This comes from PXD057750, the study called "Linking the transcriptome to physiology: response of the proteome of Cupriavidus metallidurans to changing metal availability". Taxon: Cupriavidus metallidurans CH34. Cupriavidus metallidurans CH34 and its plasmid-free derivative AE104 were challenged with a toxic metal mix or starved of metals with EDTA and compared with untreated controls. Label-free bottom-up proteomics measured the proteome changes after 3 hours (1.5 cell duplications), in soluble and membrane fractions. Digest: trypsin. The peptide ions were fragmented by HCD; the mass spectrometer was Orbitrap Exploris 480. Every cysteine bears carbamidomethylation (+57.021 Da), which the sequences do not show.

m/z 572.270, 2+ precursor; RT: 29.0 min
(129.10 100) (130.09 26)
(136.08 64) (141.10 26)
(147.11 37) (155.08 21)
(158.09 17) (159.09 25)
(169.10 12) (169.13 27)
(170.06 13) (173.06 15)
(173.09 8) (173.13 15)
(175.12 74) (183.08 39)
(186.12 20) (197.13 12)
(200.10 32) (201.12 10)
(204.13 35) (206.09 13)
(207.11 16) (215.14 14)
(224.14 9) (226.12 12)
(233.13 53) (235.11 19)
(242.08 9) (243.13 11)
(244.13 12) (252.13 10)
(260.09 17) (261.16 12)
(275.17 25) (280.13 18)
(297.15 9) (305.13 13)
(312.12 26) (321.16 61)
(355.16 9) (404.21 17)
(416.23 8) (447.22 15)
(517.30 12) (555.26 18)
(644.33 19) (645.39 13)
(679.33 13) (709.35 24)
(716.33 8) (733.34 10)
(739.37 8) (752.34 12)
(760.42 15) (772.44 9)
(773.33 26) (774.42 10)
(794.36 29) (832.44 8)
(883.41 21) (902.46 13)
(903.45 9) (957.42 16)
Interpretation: M(+15.99)ISSYVGENK (confidence 99%)
Chemical formula: C48H78N12O18S
Calculated monoisotopic mass: 1142.5278 Da
Explained intensity: 28%
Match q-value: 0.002
From protein: Acetyl-CoA:acetoacetyl-CoA transferase, alpha subunit (atoD, Q1LP87)
Position in protein: 74-83
Species: Cupriavidus metallidurans
Stretches of unproven order: M1-I2, Y5-V6, G7-E8
Marked peaks:
147.11,y1 +K
261.16,y2 +N
447.22,y4 +GE
709.35,y6 +YV
883.41,y8 +SS
129.10,y1-H2O
130.09,y1-NH3
244.13,y2-NH3
197.13,b2-CH4SO
233.13,a2
136.08,Y immonium